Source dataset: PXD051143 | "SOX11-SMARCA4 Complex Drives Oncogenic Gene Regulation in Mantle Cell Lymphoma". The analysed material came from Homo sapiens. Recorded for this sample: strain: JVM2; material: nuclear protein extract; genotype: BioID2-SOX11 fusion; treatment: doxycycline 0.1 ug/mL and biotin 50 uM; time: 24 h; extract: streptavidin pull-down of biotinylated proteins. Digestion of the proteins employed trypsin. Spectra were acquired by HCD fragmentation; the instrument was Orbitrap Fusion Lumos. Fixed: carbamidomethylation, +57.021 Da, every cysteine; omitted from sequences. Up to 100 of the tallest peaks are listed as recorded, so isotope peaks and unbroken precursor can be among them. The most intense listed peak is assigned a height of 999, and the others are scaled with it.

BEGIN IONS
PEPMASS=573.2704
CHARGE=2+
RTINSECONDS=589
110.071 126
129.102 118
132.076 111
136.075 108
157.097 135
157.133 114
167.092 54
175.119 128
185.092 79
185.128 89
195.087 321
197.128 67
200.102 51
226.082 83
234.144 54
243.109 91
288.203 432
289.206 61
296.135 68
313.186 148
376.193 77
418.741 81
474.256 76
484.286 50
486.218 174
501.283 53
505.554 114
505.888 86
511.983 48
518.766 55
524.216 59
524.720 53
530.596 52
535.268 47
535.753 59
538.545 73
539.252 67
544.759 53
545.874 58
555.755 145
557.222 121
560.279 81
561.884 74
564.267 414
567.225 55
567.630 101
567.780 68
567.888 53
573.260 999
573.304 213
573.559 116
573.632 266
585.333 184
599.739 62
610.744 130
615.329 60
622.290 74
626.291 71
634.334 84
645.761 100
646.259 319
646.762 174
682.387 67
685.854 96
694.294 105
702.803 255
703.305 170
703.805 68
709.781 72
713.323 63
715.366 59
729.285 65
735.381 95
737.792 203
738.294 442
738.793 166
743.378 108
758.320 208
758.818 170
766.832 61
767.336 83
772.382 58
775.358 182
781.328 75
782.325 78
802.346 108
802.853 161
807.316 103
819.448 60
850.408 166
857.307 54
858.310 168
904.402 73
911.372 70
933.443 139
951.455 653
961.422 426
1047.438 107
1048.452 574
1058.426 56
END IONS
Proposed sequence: GHTDTVCSLR - 99%
Calculated monoisotopic mass: 1144.5295 Da | Bond coverage: 8 of 9 | Taxon: Homo sapiens | Neutral mass: 1144.526 Da | Order not shown by the fragments: C7-S8
Fragment annotation: y8+ 951.455, y2+ 288.203, prec-H2O++ 564.267, b2+ 195.087, b9++ 486.218, y7+ 850.408, y8-H2O+ 933.443, y1+ 175.119, imm(H) 110.071, y6+ 735.381, y5+ 634.334, b3+ 296.135, y2+ isotope 289.206, y9-H2O++ 535.753, a2+ 167.092, y9++ 544.759, y4+ 535.268